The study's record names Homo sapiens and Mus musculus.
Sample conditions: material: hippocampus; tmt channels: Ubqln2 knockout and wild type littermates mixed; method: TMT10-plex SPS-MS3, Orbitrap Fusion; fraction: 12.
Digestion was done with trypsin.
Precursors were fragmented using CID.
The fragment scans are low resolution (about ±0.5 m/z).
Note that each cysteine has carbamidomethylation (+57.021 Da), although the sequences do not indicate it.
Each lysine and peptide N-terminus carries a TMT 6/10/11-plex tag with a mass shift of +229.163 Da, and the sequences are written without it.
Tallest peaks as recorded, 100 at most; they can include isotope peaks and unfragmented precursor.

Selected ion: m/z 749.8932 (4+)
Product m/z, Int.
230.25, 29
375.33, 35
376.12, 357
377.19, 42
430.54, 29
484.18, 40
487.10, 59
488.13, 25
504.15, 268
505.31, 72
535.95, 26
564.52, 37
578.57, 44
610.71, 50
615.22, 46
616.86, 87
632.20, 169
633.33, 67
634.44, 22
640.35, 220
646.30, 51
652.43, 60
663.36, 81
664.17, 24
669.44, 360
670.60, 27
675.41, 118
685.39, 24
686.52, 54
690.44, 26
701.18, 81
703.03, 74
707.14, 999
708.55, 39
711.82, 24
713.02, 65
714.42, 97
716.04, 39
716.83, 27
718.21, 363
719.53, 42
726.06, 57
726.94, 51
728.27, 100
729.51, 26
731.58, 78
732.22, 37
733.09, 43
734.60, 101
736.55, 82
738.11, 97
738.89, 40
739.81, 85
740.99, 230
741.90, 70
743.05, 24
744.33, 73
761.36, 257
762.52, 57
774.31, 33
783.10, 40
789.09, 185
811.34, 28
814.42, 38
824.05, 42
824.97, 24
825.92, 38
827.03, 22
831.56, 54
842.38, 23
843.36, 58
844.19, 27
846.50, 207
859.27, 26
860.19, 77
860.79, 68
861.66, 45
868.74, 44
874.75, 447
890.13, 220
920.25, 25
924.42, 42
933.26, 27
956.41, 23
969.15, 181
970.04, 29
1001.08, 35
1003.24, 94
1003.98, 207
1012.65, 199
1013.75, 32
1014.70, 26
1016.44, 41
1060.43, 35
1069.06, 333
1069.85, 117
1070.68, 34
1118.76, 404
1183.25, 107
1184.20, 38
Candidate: VSATERPADFTTDASSASLVEQQK
Reliability: near certain
Alternative assignments: -
Monoisotopic mass: 2995.5504 Da
Precursor mass error: -2.2 ppm
Bond coverage: 8 of 23
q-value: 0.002
Protein: Death-inducer obliterator 1 (Dido1, Q8C9B9)
Location: 1446-1469
Order not shown by the fragments: V1-A14, S15-A17
Matched peaks: 1118.76 [b20++], 376.12 [y1+], 1069.06 [b19++], 504.15 [y2+], 761.36 [y4+], 890.13 [b15++ or y23+++], 1003.98 [b18-NH3++ or b18-H2O++], 846.50 [b14++], 1012.65 [b18++], 969.15 [b17++], 632.20 [y3+], 1183.25 [b21++], 505.31 [y2+ isotope], 633.33 [y3+ isotope], 762.52 [y4+ isotope], 377.19 [y1+ isotope], 842.38 [y5-H2O+]